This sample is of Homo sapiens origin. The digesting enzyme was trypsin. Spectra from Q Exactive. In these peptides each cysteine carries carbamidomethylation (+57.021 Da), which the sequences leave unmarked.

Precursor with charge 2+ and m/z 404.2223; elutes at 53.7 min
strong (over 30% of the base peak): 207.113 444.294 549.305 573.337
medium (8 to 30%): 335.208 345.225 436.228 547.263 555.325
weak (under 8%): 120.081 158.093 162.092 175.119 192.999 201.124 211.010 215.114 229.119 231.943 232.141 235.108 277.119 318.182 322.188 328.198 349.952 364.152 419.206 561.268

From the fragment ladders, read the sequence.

The neutral mass calculated from the precursor m/z 404.2223 and charge 2+ is 806.430 Da.

The y ladder begins at 19.018 (water plus a proton) and is read from the C-terminus:
y1 175.119: +156.101 = R
y2 232.141: +57.022 = G
y3 345.225: +113.084 = L/I
y4 444.294: +99.069 = V
y5 573.337: +129.043 = E
From the final y ion to the full peptide (MH+): 234.10 = a gap, perhaps A + Y, or F + S, or H + P

b series, N-terminal residue first, counted from a proton (1.007):
b2 235.108: +234.101 = a gap, perhaps A + Y, or F + S, or H + P
b3 364.152: +129.044 = E

These singly charged ions give only part of the sequence: (234.101 Da)EVLGR. Leu and Ile weigh the same, so both are written L.

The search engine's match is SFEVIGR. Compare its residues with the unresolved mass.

234.101 = SF (calculated 234.100)
Calculated mass 806.429 Da; observed 806.430 Da.

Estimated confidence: 0.99
Fragment assignments: y(1) at 175.119, y(2) at 232.141, y(3) at 345.225, y(4) at 444.294, y(5) at 573.337, b(2) at 235.108, b(3) at 364.152, y(1)-17 at 158.093, y(2)-17 at 215.114, y(3)-17 at 328.198, y(5)-18 at 555.325, a(2) at 207.113, int. EV-28 at 201.124, int. EV at 229.119, int. FE at 277.119, imm(F) at 120.081